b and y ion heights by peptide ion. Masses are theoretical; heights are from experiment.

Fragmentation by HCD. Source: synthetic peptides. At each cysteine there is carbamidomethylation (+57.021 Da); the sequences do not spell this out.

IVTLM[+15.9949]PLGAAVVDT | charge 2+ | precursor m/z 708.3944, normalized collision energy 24
120.066 190 y1
213.160 220 b2
235.092 829 y2
314.207 190 b3
334.161 420 y3
427.292 120 b4
433.229 90 y4
504.266 50 y5
574.327 669 b5
632.325 90 y7
671.380 40 b6
745.409 10 y8
784.464 180 b7
841.485 80 b8
842.462 450 y9
912.522 260 b9
983.559 999 b10
989.497 60 y10
1082.628 879 b11
1181.696 200 b12
1296.723 30 b13

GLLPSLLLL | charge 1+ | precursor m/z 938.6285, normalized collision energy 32
171.113 30 b2
245.186 90 y2
284.197 220 b3
358.270 10 y3
381.250 30 b4
468.282 589 b5
581.366 999 b6
655.439 20 y6
694.450 490 b7
768.523 50 y7
807.534 70 b8

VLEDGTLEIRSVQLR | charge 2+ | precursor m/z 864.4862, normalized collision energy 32
175.119 120 y1
213.160 50 b2
288.203 20 y2
416.262 20 y3
436.277 120 y7^2+
500.799 10 y8^2+
515.330 10 y4
602.362 50 y5
607.864 10 y10^2+
636.375 999 y11^2+
693.889 130 y12^2+
758.410 20 y13^2+
814.952 30 y14^2+
871.547 20 y7
1126.610 10 b10
1440.769 20 b13
1553.853 40 b14

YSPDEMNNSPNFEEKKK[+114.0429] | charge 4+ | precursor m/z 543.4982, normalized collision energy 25
251.103 230 b2
261.156 40 y1
378.536 60 y8^3+
389.251 10 y2
407.547 30 y9^3+
463.182 30 b4
517.346 20 y3
518.775 50 y7^2+
527.256 20 y12^3+
567.301 999 y8^2+
592.225 220 b5
608.612 10 y14^3+
610.817 410 y9^2+
640.963 320 y15^3+
646.388 20 y4
667.839 290 y10^2+
669.974 40 y16^3+
723.265 60 b6
724.860 230 y11^2+
775.431 20 y5
790.380 30 y12^2+
837.308 50 b7
854.902 10 y13^2+
912.415 30 y14^2+
922.499 40 y6
951.351 20 b8
1036.542 20 y7
1133.595 20 y8

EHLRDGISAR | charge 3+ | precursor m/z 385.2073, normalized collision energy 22
175.119 38 y1
267.109 115 b2
333.188 500 y3
387.714 538 y7^2+
444.257 999 y8^2+
446.272 38 y4
503.294 77 y5
512.786 77 y9^2+

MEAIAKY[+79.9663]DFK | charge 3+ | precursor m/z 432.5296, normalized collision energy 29
147.113 410 y1
261.090 260 b2
294.181 999 y2
332.127 80 b3
390.670 70 y5^2+
409.208 50 y3
426.189 330 y6^2+
482.731 170 y7^2+
518.249 380 y8^2+
582.770 230 y9^2+
652.238 340 y4
780.333 270 y5
851.370 799 y6
964.454 100 y7

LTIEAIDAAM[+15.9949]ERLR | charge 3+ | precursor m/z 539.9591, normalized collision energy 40
175.119 661 y1
215.139 999 b2
222.656 56 y3^2+
287.177 28 y4^2+
288.203 141 y2
396.213 28 y6^2+
431.732 450 y7^2+
444.304 113 y3
489.245 98 y8^2+
545.787 84 y9^2+
573.347 28 y4
581.306 239 y10^2+
645.827 225 y11^2+
702.369 113 y12^2+
752.893 42 y13^2+
862.456 14 y7

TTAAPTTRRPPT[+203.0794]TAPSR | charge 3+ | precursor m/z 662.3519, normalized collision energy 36
175.119 631 y1
203.103 403 b2
274.140 403 b3
345.177 105 b4
430.241 70 y4
478.767 403 b9^2+
515.264 88 y8^2+
593.315 245 y9^2+
800.426 298 b8
813.926 491 b14^2+
820.939 473 y13^2+
862.452 368 b15^2+
891.977 999 y15^2+
905.968 544 b16^2+
1029.521 579 y8

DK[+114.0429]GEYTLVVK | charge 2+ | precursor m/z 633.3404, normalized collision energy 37
147.113 539 y1
246.181 579 y2
345.250 300 y3
358.172 150 b2
415.194 30 b3
458.334 170 y4
544.236 40 b4
559.381 170 y5
575.827 40 y9^2+
707.299 40 b5
722.445 270 y6
808.347 70 b6
851.487 120 y7
908.509 999 y8
921.431 90 b7
1020.500 40 b8

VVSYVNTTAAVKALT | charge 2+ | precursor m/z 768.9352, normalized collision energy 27
120.066 70 y1
199.144 999 b2
233.150 150 y2
286.176 529 b3
304.187 30 y3
432.282 829 y4
449.239 559 b4
531.350 200 y5
548.308 250 b5
602.387 230 y6
617.346 80 b12^2+
626.351 20 y12^2+
652.864 360 b13^2+
662.351 60 b6
669.867 40 y13^2+
673.424 240 y7
709.406 80 b14^2+
763.398 60 b7
774.472 250 y8
864.446 20 b8
875.520 190 y9
935.483 30 b9
989.563 599 y10
1006.520 90 b10
1088.631 330 y11
1105.589 90 b11
1233.684 20 b12
1251.694 110 y12
1304.721 120 b13
1338.726 410 y13
1417.805 20 b14
1437.795 10 y14

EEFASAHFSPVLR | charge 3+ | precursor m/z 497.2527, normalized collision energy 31
175.119 90 y1
242.666 50 y4^2+
259.092 100 b2
288.203 30 y2
387.271 20 y3
428.245 709 y7^2+
463.764 220 y8^2+
484.324 300 y4
507.280 829 y9^2+
542.799 999 y10^2+
571.356 460 y5
616.333 699 y11^2+
680.854 50 y12^2+
718.425 679 y6
855.484 150 y7
926.521 40 y8
1013.553 50 y9
1084.590 10 y10

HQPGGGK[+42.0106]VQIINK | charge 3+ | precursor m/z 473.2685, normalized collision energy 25
131.081 80 y2^2+
147.113 140 y1
261.156 340 y2
266.125 360 b2
308.195 70 y5^2+
352.677 779 b7^2+
357.729 160 y6^2+
374.240 350 y3
402.212 220 b8^2+
420.199 30 b4
442.782 60 y7^2+
466.241 230 b9^2+
477.220 60 b5
487.324 460 y4
522.783 160 b10^2+
534.242 110 b6
576.840 130 y11^2+
579.325 20 b11^2+
615.382 999 y5
704.347 979 b7
714.451 779 y6
803.416 230 b8
884.556 20 y7
931.474 140 b9
1044.558 50 b10

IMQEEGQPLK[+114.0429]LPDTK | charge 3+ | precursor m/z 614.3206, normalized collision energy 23
147.113 20 y1
245.132 350 b2
248.160 310 y2
363.187 20 y3
373.190 120 b3
408.235 40 y6^2+
460.240 300 y4
502.233 60 b4
513.303 739 y8^2+
573.324 260 y5
605.843 90 y10^2+
631.276 60 b5
634.819 50 b10^2+
670.364 100 y11^2+
688.297 40 b6
691.361 40 b11^2+
734.886 260 y12^2+
797.401 50 b13^2+
798.915 999 y13^2+
815.462 200 y6
864.435 440 y14^2+
913.408 20 b8
928.546 40 y7
1025.599 380 y8
1210.679 20 y10
1268.630 30 b10